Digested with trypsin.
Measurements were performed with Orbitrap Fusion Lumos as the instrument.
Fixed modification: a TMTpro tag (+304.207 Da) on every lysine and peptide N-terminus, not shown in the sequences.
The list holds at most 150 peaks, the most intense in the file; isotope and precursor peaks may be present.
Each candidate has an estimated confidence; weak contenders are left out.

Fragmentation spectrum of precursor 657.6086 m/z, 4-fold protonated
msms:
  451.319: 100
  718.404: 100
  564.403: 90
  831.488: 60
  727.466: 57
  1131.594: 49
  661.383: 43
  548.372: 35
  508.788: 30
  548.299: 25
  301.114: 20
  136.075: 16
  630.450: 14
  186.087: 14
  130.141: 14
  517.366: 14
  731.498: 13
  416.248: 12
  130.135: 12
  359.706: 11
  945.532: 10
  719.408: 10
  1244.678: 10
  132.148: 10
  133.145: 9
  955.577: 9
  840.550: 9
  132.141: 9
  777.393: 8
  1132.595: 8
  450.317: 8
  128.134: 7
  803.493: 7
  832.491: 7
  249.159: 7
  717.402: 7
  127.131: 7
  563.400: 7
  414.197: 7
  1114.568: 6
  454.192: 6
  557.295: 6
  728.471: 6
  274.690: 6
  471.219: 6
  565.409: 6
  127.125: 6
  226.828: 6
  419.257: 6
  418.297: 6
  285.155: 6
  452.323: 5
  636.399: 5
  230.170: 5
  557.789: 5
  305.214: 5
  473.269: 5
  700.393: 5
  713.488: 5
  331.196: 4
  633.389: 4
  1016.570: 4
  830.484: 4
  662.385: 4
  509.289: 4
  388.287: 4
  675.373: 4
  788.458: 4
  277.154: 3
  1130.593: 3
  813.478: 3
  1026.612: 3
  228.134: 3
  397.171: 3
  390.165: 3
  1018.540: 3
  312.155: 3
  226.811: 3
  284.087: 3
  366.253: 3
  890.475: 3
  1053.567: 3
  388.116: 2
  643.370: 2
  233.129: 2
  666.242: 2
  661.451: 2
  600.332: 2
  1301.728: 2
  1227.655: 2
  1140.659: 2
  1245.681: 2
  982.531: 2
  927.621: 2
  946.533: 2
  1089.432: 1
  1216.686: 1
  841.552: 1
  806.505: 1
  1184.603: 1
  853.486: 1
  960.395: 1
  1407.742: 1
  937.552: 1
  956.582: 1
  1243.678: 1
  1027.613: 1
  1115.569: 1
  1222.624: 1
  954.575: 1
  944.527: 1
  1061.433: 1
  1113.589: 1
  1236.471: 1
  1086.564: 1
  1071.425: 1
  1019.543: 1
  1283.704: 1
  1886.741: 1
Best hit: LVITPVDGSDPYEEM[Oxidation]IPK (confidence 0.99)
Modifications: oxidation on M15; Molecular formula: C106[13C]14H193N21[15N]4O37S; Precursor error: -0.3 ppm; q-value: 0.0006; Observed mass: 2626.405 Da; Residues whose order the peaks leave open: P5-V6, D7-D10, P11-M15
Identified fragments: 451.32 y1+, 548.37 y2+, 136.08 imm. Y, 630.45 b3+, 130.14 tag reporter, 517.37 b2+, 731.50 b4+, 130.14 tag reporter, 132.15 tag reporter, 133.15 tag reporter, 132.14 tag reporter, 128.13 tag reporter, 127.13 tag reporter, 274.69 y2++, 127.13 tag reporter, 418.30 b1+, 452.32 y1+ 13C, 305.21 cleaved tag, 713.49 b4-H2O+, 390.17 internal PYE, 312.16 internal PVD, 666.24 internal PYEEM[Oxidation], 661.45 y3+, 1301.73 b10+, 927.62 b6+, 1283.70 b10-H2O+
Probable co-eluting peptide: NELGINADLYLK [z=3] - 548.30 b2+, 564.40 y2+, 661.38 b3+, 718.40 b4+, 727.47 y3+, 831.49 b5+, 840.55 y4+, 945.53 b6+, 955.58 y5+, 1016.57 b7+, 1026.61 y6+, 1131.59 b8+, 1140.66 y7+, 1244.68 b9+, 1407.74 b10+